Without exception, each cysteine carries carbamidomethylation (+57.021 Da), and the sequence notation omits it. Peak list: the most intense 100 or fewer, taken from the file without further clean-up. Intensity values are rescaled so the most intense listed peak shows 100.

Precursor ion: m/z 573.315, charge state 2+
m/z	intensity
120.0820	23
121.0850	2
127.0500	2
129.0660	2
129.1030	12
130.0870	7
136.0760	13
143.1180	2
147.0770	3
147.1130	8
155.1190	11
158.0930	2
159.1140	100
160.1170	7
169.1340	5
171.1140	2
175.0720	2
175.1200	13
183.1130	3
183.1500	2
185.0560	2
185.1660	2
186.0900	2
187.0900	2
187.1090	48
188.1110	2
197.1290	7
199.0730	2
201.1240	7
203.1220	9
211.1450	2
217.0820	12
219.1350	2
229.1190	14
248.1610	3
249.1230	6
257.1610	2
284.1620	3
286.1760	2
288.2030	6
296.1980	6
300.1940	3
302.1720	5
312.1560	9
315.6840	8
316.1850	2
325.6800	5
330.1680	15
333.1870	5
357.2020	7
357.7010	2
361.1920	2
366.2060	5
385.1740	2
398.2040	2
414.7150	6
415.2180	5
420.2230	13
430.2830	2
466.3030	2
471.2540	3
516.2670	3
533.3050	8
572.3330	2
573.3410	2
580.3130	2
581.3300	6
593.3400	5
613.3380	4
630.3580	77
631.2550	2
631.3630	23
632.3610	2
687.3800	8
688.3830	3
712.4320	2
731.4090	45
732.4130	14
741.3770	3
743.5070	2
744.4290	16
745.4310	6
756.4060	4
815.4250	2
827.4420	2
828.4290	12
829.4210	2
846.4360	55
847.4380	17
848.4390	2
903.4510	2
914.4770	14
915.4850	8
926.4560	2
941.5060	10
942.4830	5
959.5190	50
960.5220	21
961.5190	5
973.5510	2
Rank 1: SVLDTPLSSAR
Match probability: 0.99
Formula: C48H84N14O18
Theoretical neutral mass: 1144.6088 Da
Backbone bonds with an ion: 8 of 10
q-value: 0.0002
From protein: Alkaline/neutral invertase CINV1 (CINV1, Q9LQF2)
Position in protein: 66-76
Species: Arabidopsis thaliana
Neutral mass: 1144.615 Da
Identified fragments: internal-SS-CO 147.08; y_1-NH3 158.09; a_2 159.11; a_2 isotope 160.12; internal-SS 175.07; y_1 175.12; internal-LS-H2O 183.11; internal-PL-CO 183.15; b_2 187.11; b_2 isotope 188.11; internal-DT-H2O 199.07; internal-LS 201.12; internal-PL 211.15; internal-DT 217.08; internal-LD 229.12; b_3 300.19; internal-LDT-H2O 312.16; y_6^2+ 315.68; y_6^2+ isotope 316.19; internal-LDT 330.17; y_3 333.19; y_7-H2O^2+ 357.20; y_7-H2O^2+ isotope 357.70; y_7^2+ 366.21; y_8-H2O^2+ 414.72; y_8-H2O^2+ isotope 415.22; y_4 420.22; y_9-H2O^2+ 471.25; b_5 516.27; y_5 533.31; y_6-NH3 613.34; y_6 630.36; y_6 isotope 631.36; y_6 2nd isotope 632.36; y_7 731.41; y_7 isotope 732.41; y_8-H2O 828.43; y_8 846.44; y_8 isotope 847.44; y_8 2nd isotope 848.44; y_9-H2O 941.51; y_9-NH3 942.48; y_9 959.52; y_9 isotope 960.52; y_9 2nd isotope 961.52

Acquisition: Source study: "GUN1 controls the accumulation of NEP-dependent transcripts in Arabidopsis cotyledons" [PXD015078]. The sample was prepared from Arabidopsis thaliana. Sample conditions: strain: Col-0; genotype: wild type; material: seedlings (cotyledons); treatment: none (no lincomycin); time: 6 days after sowing; extract: soluble protein fraction. Enzyme: trypsin. Analysis was carried out on Q Exactive.